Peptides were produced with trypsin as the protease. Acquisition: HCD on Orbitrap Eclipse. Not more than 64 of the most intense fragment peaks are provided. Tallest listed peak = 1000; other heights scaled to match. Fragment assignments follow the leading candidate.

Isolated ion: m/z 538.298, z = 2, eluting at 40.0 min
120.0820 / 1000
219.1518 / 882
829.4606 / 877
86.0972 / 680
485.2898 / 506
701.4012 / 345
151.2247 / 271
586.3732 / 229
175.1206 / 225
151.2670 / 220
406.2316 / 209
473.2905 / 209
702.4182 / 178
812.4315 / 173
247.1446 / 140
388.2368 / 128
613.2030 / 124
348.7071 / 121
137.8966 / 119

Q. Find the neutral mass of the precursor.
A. Neutral mass = 2 × (m/z − 1.00728) = 1074.581 Da.

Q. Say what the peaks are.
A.
Imm-L/I: 86.0972
Imm-F: 120.0820
y1: 175.1206
a2: 219.1518
b2: 247.1446
y7-18^2: 406.2316
y4: 473.2905
y5: 586.3732
y6: 701.4012
y7-17: 812.4315
y7: 829.4606

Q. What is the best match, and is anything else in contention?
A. FVQDINALR, 99%

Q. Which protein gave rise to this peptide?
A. Peroxisomal membrane protein 11A (PEX11A, Q9FZF1), residues 80 to 88 (not unique: other genes encoding it, 4).

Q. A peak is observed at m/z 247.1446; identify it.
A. mz=247.1446; ion=b2; description=the first 2 residues (FV), charge 1+

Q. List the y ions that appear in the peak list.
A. y1, y4, y5, y6 and y7.

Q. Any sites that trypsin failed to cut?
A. Zero missed sites.